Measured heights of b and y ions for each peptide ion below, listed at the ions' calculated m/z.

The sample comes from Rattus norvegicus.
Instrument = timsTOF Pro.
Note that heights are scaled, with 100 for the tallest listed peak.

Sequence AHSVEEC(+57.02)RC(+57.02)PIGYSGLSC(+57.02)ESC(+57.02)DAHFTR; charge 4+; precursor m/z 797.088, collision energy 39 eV
209.103 46 b2
423.235 42 y3
497.214 22 y8++
560.294 42 y4
561.735 97 y9++
565.229 52 b9++
631.331 100 y5
641.751 82 y10++
653.289 39 b6
670.298 82 b11++
685.267 43 y11++
698.808 61 b12++
746.358 55 y6
780.340 98 b13++
823.856 47 b14++
852.367 62 b15++
906.389 62 y7
908.909 39 b16++
923.878 42 y16++
952.425 31 b17++
993.421 51 y8
1028.946 51 y18++
1096.962 57 b19++
1122.463 26 y9
1129.451 33 b9
1278.006 40 b22++
1282.494 7 y10
1369.526 17 y11

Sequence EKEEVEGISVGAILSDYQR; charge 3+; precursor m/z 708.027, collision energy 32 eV
447.738 30 y7++
466.241 41 y3
516.230 40 b4
604.817 15 y11++
614.806 100 b12++
668.300 28 y5
671.348 40 b13++
781.384 28 y6
894.468 24 y7
914.447 26 b8
965.505 7 y8
1022.527 28 y9
1100.547 26 b10
1228.606 9 b12

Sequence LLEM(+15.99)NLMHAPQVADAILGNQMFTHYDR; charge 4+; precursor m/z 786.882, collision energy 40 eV
290.146 30 y2
356.218 37 b3
419.696 44 y6++
453.209 33 y3
503.253 38 b4
583.788 4 b10++
590.268 23 y4
606.267 22 y9++
617.296 22 b5
634.777 100 y10++
691.316 69 y5
691.320 43 y11++
697.352 37 b12++
732.871 37 b13++
747.862 38 y12++
783.380 30 y13++
790.384 48 b14++
838.384 29 y6
840.894 29 y14++
861.421 4 b7
876.412 47 y15++
969.425 18 y7
989.976 12 y17++
998.480 12 b8
1038.502 61 y18++
1069.517 19 b9
1074.021 33 y19++
1097.483 5 y8
1211.526 4 y9
1268.548 29 y10
1294.628 22 b11
1381.632 6 y11

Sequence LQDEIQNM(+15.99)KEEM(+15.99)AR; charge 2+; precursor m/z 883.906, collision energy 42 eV
393.191 36 y3
486.219 65 b4
522.234 100 y4
727.362 54 b6
988.440 37 b8
1040.450 72 y8
1168.509 25 y9

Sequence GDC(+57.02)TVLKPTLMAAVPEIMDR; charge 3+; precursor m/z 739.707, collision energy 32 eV
333.086 22 b3
380.687 56 y6++
421.186 21 y3
430.221 52 y7++
434.134 4 b4
533.202 16 b5
534.270 33 y4
543.287 21 b10++
608.807 19 b11++
644.325 53 b12++
646.286 28 b6
663.313 21 y5
679.844 18 b13++
729.378 35 b14++
760.366 100 y6
774.381 17 b7
842.960 23 y15++
859.434 18 y7
930.471 17 y8
972.482 4 b9
1001.508 7 y9
1085.566 14 b10
1132.549 17 y10
1216.606 10 b11
1245.633 4 y11
1358.681 16 b13
1457.749 18 b14

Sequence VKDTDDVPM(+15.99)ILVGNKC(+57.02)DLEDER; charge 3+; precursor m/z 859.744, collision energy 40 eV
343.198 61 b3
548.231 43 y4
559.272 22 b5
618.270 74 y10++
667.804 72 y11++
724.346 87 y12++
773.368 100 b7
952.466 11 y16++
1118.017 60 y19++
1175.531 41 y20++

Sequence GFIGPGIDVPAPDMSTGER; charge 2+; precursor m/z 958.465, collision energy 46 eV
529.277 28 b6
642.361 24 b7
680.303 18 y6
757.388 43 b8
856.456 100 b9
892.383 24 y8
1060.473 34 y10
1159.541 15 y11
1274.568 22 y12
1598.748 27 y16

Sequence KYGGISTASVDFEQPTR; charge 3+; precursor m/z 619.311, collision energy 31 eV
373.219 39 y3
433.224 100 b9++
501.278 65 y4
519.293 63 b5
630.321 47 y5
777.389 82 y6
778.409 56 b8
892.416 52 y7
1078.516 29 y9
1079.537 40 b11

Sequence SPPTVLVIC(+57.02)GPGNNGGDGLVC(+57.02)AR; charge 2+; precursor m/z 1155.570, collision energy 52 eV
482.261 100 b5
505.255 15 y4
595.345 85 b6
675.361 18 y6
694.413 58 b7
790.388 47 y7
807.497 50 b8
904.431 45 y9
967.528 8 b9
1024.550 40 b10
1286.591 30 y13
1343.612 49 y14

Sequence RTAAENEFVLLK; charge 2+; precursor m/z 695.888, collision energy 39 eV
472.349 72 y4
529.273 59 b5
772.358 100 b7
919.427 89 b8
991.546 45 y8
1018.495 40 b9
1131.579 29 b10
1244.663 46 b11